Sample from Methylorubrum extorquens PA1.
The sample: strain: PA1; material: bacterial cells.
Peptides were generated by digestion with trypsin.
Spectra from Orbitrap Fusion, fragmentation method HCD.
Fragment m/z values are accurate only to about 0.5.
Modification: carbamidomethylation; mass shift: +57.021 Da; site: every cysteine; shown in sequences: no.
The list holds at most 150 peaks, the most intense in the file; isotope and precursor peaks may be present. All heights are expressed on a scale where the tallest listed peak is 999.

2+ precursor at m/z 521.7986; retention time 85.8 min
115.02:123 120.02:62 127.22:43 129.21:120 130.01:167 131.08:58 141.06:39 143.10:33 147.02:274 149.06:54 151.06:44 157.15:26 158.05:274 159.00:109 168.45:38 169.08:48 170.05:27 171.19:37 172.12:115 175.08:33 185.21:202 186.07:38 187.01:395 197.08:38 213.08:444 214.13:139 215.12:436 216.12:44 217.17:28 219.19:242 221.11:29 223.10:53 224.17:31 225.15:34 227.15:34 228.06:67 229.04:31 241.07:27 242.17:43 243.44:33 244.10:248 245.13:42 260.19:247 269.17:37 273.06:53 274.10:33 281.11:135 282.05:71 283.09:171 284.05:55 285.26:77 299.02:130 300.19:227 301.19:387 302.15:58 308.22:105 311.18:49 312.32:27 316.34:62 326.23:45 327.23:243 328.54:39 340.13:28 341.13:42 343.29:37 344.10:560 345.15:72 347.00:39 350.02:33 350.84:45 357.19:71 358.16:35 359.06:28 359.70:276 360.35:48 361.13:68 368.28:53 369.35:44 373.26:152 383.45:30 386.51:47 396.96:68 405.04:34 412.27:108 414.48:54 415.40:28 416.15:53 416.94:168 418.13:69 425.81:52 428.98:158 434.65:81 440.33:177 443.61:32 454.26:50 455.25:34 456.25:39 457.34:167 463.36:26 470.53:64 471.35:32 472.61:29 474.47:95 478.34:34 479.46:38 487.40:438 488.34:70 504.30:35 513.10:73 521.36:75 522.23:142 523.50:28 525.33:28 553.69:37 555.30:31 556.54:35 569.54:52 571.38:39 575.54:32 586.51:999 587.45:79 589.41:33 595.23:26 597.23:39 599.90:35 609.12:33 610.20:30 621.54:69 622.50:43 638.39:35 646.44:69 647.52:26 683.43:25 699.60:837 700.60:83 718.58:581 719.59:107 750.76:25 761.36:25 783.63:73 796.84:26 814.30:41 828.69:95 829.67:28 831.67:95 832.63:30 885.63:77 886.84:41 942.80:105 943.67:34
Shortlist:
1) [+43.0058]-GGGEIVNLLK, probability 85%
Molecular formula: C45H79N13O15 | Error: +0.8 ppm | Organism: Methylorubrum extorquens | Measured neutral mass: 1041.583 Da | Stretches of unproven order: G1-G2
Peak assignments: y(1) at 147.02; y(2) at 260.19; y(3) at 373.26; y(4) at 487.40; y(5) at 586.51; y(6) at 699.60; y(8) at 885.63; b(2) at 158.05; b(3) at 215.12; b(4) at 344.10; b(5) at 457.34; y(1)-H2O at 129.21; b(3)-H2O at 197.08; b(4)-H2O at 326.23; a(3) at 187.01; a(2) or y(1)-NH3 at 130.01; y(4) iso1 at 488.34; y(5) iso1 at 587.45; y(6) iso1 at 700.60